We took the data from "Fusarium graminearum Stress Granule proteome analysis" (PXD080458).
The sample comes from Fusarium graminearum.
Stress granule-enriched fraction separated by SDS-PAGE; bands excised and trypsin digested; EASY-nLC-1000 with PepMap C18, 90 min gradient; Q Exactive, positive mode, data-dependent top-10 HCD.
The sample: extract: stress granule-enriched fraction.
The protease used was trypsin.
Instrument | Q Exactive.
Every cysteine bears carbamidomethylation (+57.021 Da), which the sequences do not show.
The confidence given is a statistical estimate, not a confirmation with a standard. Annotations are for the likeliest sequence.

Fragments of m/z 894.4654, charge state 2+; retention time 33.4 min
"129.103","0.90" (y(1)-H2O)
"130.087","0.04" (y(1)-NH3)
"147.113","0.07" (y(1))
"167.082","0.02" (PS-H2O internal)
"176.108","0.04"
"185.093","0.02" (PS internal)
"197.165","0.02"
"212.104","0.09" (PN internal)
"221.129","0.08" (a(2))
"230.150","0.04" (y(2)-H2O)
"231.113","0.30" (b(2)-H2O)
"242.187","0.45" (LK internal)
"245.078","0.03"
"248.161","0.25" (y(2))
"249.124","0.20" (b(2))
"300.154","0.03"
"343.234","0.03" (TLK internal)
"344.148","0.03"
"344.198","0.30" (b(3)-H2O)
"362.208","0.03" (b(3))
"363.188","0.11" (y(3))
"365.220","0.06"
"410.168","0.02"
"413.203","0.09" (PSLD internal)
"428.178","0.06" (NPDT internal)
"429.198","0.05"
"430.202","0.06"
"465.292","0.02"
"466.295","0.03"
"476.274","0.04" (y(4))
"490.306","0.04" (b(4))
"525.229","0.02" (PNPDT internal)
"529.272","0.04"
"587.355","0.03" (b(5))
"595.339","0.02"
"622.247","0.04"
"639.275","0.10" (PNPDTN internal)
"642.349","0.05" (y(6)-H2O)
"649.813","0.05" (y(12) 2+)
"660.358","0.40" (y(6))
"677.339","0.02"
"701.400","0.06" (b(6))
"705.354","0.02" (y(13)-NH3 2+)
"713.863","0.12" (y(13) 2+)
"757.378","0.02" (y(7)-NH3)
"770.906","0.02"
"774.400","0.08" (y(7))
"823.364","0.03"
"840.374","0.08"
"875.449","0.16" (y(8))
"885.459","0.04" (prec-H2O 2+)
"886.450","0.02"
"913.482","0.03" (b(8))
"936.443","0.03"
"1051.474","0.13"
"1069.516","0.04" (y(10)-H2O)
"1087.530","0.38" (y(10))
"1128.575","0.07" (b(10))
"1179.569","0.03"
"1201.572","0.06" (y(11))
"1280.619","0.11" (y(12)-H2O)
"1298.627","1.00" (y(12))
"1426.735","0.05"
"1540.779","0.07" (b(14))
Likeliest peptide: FTLKPNPDTNPSLDTK (confidence 99%)
Elemental formula: C79H126N20O27 | Calculated monoisotopic mass: 1786.9101 Da | Precursor error: +3.4 ppm | Cleavages seen: 12 of 15 | From protein: 2'-phosphotransferase (FUG_LOCUS245012, A0A4E9ECV8) | Position in protein: 1325-1340 | Observed mass: 1786.916 Da